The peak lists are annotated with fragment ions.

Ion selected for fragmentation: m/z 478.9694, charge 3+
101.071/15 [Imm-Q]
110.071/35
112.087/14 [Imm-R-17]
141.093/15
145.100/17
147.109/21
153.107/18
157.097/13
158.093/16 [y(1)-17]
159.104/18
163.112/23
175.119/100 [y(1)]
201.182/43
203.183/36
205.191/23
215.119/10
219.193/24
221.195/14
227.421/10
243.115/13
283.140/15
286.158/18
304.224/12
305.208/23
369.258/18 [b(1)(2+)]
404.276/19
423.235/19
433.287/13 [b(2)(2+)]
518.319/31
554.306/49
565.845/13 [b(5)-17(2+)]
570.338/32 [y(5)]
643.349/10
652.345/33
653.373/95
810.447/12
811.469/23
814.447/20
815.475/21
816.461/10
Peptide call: [+304.2054]-K[+304.2054]QPGQLR (prob. 0.80); or another sequence or form (prob. 0.20)

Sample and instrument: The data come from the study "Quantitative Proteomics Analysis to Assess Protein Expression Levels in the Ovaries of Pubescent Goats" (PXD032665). Sampled organism(s): Capra hircus. Sample details: strain: Anhui white goat; material: ovary; itraq mix: prepubertal and pubertal ovaries. Protein digestion was performed with trypsin. For these measurements the instrument was Q Exactive HF.